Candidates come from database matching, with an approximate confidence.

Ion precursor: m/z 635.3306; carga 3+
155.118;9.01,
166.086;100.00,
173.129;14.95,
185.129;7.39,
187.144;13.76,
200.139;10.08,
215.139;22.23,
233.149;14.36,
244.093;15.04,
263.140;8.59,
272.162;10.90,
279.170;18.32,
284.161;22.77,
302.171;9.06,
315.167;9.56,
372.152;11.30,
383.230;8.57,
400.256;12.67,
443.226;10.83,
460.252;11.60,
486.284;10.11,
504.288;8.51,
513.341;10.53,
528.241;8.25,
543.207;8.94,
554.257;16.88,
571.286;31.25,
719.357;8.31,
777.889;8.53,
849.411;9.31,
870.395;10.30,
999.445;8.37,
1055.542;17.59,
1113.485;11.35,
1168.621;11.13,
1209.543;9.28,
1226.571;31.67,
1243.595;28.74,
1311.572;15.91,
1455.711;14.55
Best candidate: AKDQQPSDENLKTVALF (prob. 0.99)
Chemical formula: C83H134N22O29; Mass error: +0.7 ppm; Share of listed intensity explained: 59%; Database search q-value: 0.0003; Measured neutral mass: 1902.970 Da
Fragment matches:
166.09 y1
185.13 internal AL
200.14 b2
244.09 internal DQ
272.16 internal TVA
279.17 y2
315.17 b3
372.15 internal DQQ
400.26 internal KTVA
443.23 b4
543.21 internal PSDEN
554.26 b5-NH3
571.29 b5
719.36 b13-H2O++
777.89 b14++
870.40 b8
999.45 b9
1113.49 b10
1209.54 b11-NH3
1226.57 b11
1455.71 b13

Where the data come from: The specimen is from Caenorhabditis elegans. Recorded for this sample: strain: syp-4::ha(ie29); gfp::cosa-1(meIs8); genotype: HA-tagged SYP-4, GFP-tagged COSA-1; material: meiotic nuclei from germline; time: young adult (48 hours after L1); medium: peptone-enriched nematode growth medium with E. coli OP50; treatment: bait: anti-HA antibody (SYP-4::HA); extract: anti-HA immunoprecipitation, in-gel digestion. The sample was digested using chymotrypsin.